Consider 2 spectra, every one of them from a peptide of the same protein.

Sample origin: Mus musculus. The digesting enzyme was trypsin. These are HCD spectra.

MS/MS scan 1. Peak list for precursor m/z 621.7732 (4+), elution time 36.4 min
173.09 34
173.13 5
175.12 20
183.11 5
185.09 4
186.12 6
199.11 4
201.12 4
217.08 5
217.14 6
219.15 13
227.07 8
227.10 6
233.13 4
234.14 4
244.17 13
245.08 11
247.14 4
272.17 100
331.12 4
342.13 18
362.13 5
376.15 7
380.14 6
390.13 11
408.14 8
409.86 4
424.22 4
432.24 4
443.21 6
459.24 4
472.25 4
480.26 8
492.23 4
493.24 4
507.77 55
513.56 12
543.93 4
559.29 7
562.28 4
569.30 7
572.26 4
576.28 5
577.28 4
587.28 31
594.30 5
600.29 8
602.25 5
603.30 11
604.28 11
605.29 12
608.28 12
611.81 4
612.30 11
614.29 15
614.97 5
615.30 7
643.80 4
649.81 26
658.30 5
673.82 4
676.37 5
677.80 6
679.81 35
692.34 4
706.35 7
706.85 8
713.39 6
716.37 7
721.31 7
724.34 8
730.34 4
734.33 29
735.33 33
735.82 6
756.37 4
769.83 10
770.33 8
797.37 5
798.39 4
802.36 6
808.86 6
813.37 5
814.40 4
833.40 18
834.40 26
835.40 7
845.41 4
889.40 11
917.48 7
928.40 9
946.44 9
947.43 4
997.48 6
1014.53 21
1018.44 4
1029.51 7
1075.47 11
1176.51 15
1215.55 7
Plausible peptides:
1) ESKPYPEDPSC[Carbamidomethyl]TM[Oxidation]TEFHSTPK	99%
Ions assigned: 173.09 b3^2+, 217.08 b2, 244.17 y2, 424.22 b4-H2O, 432.24 y4, 513.56 y13^3+, 569.30 y5, 587.28 b5-H2O, 605.29 b5, 677.80 y11^2+, 716.37 y6, 721.31 y12^2+, 769.83 y13^2+, 813.37 b7-H2O, 845.41 y7, 928.40 b8-H2O

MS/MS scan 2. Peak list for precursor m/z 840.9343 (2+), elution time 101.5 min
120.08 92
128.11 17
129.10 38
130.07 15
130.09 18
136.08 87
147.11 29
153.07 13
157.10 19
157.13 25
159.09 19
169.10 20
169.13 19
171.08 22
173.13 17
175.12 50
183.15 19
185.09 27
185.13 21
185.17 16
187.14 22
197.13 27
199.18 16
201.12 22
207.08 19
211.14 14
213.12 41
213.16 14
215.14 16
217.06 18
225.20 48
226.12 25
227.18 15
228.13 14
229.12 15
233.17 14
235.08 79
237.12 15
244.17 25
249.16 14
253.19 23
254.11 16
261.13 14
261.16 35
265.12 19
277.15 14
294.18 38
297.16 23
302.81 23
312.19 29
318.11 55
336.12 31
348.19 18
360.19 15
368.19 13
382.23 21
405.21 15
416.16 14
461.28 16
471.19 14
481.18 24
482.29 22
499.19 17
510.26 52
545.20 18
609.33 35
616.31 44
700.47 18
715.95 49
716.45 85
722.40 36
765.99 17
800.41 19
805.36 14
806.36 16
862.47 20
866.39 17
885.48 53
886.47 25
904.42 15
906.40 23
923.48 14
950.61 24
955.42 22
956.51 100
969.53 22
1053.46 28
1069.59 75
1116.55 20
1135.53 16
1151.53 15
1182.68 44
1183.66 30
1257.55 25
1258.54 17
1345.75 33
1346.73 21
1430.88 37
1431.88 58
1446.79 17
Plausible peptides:
1) M[Oxidation]STYLLAYIVSEFK	99%
Ions assigned: 120.08 F immonium, 129.10 y1-H2O, 130.09 y1-NH3, 136.08 Y immonium, 147.11 y1, 171.08 b2-CH4SO, 207.08 a2, 217.06 b2-H2O, 235.08 b2, 277.15 y2-NH3, 294.18 y2, 318.11 b3-H2O, 336.12 b3, 348.19 internal-LAY, 405.21 y3-H2O, 481.18 b4-H2O, 499.19 b4, 510.26 y4, 609.33 y5, 722.40 y6, 885.48 y7, 956.51 y8, 1069.59 y9, 1182.68 y10, 1345.75 y11, 1446.79 y12

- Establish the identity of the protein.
  Aminopeptidase N (Anpep, P97449).

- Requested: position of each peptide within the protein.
  ESKPYPEDPSCTMTEFHSTPK (253-273), MSTYLLAYIVSEFK (274-287).

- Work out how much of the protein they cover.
  Of the 966 residues in the protein, the peptides cover 35, or 4%.